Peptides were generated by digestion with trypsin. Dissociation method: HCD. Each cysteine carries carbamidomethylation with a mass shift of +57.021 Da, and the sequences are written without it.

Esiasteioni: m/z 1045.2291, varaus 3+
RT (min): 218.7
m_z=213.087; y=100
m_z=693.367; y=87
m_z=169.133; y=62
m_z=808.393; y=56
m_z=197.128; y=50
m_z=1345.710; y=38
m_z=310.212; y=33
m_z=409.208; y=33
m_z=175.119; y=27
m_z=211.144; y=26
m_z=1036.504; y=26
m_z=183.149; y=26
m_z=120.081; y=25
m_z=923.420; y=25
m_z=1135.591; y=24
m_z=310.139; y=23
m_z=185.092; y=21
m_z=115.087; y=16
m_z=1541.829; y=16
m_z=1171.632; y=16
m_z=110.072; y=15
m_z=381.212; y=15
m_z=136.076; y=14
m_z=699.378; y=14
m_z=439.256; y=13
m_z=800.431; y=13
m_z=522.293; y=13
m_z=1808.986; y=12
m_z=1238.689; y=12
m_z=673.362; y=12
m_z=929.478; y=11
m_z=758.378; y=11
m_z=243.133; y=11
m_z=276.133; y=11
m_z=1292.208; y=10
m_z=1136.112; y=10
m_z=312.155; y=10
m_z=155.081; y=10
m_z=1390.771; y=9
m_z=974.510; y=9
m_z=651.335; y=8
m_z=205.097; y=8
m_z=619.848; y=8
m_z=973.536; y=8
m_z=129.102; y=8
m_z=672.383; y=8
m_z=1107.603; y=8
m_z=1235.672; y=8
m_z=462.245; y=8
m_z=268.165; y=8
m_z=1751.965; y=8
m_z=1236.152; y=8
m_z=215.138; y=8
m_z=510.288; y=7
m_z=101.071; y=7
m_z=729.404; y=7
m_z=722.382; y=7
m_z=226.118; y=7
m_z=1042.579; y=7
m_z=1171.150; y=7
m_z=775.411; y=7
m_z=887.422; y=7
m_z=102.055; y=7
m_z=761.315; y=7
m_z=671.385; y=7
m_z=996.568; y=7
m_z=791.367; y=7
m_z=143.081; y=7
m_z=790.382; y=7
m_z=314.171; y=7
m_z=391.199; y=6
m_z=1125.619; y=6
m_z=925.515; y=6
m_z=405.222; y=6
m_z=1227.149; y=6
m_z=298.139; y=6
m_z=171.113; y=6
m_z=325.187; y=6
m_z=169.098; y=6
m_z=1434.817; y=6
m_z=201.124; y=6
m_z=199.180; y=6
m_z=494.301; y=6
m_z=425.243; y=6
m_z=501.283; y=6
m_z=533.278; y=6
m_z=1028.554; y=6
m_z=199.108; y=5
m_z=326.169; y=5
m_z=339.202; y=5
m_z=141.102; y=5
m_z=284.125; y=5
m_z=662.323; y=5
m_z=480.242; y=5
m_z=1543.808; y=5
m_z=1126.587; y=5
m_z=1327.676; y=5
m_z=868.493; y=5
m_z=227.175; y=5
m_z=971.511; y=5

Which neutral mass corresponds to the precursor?
Evaluating 3 × (m/z − 1.00728) gives 3132.665 Da.

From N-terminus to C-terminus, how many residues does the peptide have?
Residues: 31.

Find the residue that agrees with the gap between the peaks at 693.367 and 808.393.
The spacing of 115.026 matches asparagine (N) with deamidation, whose residue mass is 115.027.

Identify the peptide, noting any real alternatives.
AAPDPVLEAGPVAHGPLPVPLVLDN(deam)GSFQVR (confidence 99%)

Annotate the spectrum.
{"imm Q": 101.071, "imm E": 102.055, "imm H": 110.072, "a2": 115.087, "imm F": 120.081, "b2": 143.081, "y1": 175.119, "int(AGP)": 226.118, "int(PVA)": 268.165, "int(APD)": 284.125, "int(PDP)": 310.139, "int(PVL)": 310.212, "int(DPV)": 312.155, "int(LEA)": 314.171, "int(AGPV)": 325.187, "int(PVAH)": 405.222, "int(PDPV)": 409.208, "int(PVLE)": 439.256, "int(PVAHG)": 462.245, "int(PVLEA)": 510.288, "int(PDPVL)": 522.293, "b6-H2O": 533.278, "int(PDPVLE)": 651.335, "y12++": 673.362, "y6": 693.367, "y7-H2O": 790.382, "y7-NH3": 791.367, "y7": 808.393, "y8": 923.420, "y18++": 973.536, "y9": 1036.504, "y24-NH3++": 1227.149, "y25++": 1292.208, "y12": 1345.710, "y14": 1541.829, "y16": 1751.965, "y17": 1808.986}

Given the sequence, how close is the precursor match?
Referenced to the computed m/z of 1045.2275, the error is +1.5 ppm.

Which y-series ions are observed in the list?
y1, y6, y7, y8, y9, y12, y14, y16, y17, y18 and y25.

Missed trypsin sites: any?
None present.

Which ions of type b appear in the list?
b2.